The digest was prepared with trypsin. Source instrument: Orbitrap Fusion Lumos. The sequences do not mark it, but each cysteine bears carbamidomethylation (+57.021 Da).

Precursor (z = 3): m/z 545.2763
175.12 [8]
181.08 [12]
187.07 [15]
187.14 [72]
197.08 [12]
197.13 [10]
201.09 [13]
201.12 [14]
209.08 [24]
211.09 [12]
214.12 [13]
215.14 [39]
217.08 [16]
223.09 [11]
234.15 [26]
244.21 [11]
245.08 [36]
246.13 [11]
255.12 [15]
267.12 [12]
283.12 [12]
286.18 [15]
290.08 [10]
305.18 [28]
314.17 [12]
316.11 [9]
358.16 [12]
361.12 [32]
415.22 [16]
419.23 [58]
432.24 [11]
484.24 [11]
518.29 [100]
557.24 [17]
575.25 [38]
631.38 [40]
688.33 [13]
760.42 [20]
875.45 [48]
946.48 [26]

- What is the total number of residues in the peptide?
  A total of 15 residues.

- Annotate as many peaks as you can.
  y2 +SK 234.15
y3 +A 305.18
y4 +N 419.23
y5 +V 518.29
y6 +I 631.38
y7 +E 760.42
y8 +D 875.45
y9 +A 946.48
b2 +TL 215.14
b3 +A 286.18
b4 +E 415.22
b5 +C 575.25
b6 +L 688.33
b2-H2O 197.13
b5-H2O 557.24
a2 187.14
AD internal 187.07
AE internal 201.09
VN internal 214.12
DE-CO internal 217.08
DE internal 245.08
EC internal 290.08
LAE internal 314.17
ADE internal 316.11
DEI internal 358.16
AEC internal 361.12

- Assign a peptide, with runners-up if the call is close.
  TLAECLADEIVNASK
Certainty: almost certain, 99%